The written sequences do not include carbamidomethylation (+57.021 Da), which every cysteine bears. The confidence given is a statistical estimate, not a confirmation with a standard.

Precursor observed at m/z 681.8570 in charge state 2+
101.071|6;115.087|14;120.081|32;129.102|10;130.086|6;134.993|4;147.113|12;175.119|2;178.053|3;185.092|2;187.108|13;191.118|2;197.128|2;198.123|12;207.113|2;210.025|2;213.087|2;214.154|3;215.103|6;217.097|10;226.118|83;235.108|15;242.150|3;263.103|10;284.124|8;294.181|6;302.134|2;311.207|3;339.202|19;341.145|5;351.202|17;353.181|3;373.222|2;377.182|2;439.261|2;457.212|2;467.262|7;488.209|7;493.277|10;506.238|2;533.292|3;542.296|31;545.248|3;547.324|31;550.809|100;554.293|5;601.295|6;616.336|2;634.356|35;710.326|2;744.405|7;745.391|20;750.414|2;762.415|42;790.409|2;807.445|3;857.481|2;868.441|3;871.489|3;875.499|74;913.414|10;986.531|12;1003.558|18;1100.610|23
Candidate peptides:
1. FDPQIQSPVGFK	0.99
Matched intensity: 85%
Bonds covered: 9 of 11
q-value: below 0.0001
Species: Pseudomonas aeruginosa
Order not fixed by the main ion series: F1-D2, P8-V9
Ions assigned: 101.071: imm. Q | 120.081: imm. F | 129.102: y(1)-H2O | 130.086: y(1)-NH3 | 147.113: y(1) | 185.092: int. SP | 197.128: int. PV | 198.123: int. PQ-CO | 213.087: int. DP | 214.154: int. QI-CO | 226.118: int. PQ | 235.108: a(2) | 242.150: int. QI | 263.103: b(2) | 294.181: y(2) | 339.202: int. PQI | 341.145: int. DPQ | 351.202: y(3) | 467.262: int. PQIQ | 488.209: b(4) | 493.277: y(9)-H2O²⁺ | 542.296: y(10)-NH3²⁺ | 547.324: y(5) | 550.809: y(10)²⁺ | 554.293: int. PQIQS | 601.295: b(5) | 634.356: y(6) | 744.405: y(7)-H2O | 745.391: y(7)-NH3 | 762.415: y(7) | 857.481: y(8)-H2O | 875.499: y(8) | 986.531: y(9)-NH3 | 1003.558: y(9) | 1100.610: y(10)

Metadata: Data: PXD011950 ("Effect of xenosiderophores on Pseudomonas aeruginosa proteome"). This one is from Pseudomonas aeruginosa PAO1. Sample details: strain: PAO1; material: cell lysate; medium: iron-starvation medium. Protein digestion was performed with trypsin. These spectra were measured on Q Exactive.